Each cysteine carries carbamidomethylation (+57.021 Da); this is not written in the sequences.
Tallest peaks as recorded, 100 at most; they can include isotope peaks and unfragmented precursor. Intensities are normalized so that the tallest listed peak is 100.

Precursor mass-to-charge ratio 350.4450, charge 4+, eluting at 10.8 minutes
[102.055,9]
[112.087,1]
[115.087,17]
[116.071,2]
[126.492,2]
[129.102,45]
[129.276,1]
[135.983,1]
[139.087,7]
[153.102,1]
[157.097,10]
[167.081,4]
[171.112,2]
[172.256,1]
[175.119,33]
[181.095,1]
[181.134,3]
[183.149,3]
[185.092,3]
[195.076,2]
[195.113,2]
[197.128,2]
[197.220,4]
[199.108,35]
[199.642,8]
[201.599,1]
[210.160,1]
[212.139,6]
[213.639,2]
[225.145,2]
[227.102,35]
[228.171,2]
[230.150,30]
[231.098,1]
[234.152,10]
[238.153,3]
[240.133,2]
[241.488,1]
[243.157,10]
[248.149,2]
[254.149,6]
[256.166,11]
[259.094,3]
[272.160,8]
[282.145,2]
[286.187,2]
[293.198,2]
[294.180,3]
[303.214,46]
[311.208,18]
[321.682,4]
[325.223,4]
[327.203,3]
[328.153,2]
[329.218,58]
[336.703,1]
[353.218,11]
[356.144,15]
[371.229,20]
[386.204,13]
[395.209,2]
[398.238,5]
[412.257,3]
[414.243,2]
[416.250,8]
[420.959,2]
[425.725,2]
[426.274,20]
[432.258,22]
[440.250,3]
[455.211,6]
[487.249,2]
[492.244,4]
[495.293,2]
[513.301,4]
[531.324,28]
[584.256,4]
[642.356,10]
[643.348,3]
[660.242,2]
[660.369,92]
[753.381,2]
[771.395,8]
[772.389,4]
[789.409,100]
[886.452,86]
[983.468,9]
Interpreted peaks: 175.12 y1 +R, 303.21 y2 +K, 432.26 y3 +E, 531.32 y4 +V, 660.37 y5 +E, 789.41 y6 +E, 395.21 y6^2, 487.25 y8^2 +SP, 230.15 b2 +TK, 329.22 b3 +V, 426.27 b4 +P, 213.64 b4^2, 513.30 b5 +S, 286.19 y2-NH3, 414.24 y3-H2O, 642.36 y5-H2O, 321.68 y5-H2O^2, 771.40 y6-H2O, 772.39 y6-NH3, 386.20 y6-H2O^2, 212.14 b2-H2O, 311.21 b3-H2O, 495.29 b5-H2O, 248.15 b5-H2O^2, 157.10 int(PS-CO), 167.08 int(PS-H2O), 185.09 int(PS), 197.13 int(VP), 199.11 int(PE-CO), 227.10 int(PE), 228.17 int(KV), 231.10 int(EE-CO), 259.09 int(EE), 282.15 int(PSP), 325.22 int(KVP), 356.14 int(PEE), 412.26 int(KVPS), 455.21 int(PEEV), 584.26 int(PEEVE), 102.06 imm. E, 112.09 imm. R-NH3
Possible sequences:
1. TKVPSPEEVEKR (near certain)
Modifications: none | Calculated monoisotopic mass: 1397.7514 Da | Matched intensity: 66% | Bond coverage: 10 of 11 | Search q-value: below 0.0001 | From protein: DNA-directed RNA polymerases I and III subunit RPAC1 (SMACR_05823, A0A8S8ZGF9) | Location: 14-25 | Precursor neutral mass: 1397.751 Da | Order taken from the database: T1-K2

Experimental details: The sample is from Sordaria macrospora. Digestion was done with trypsin.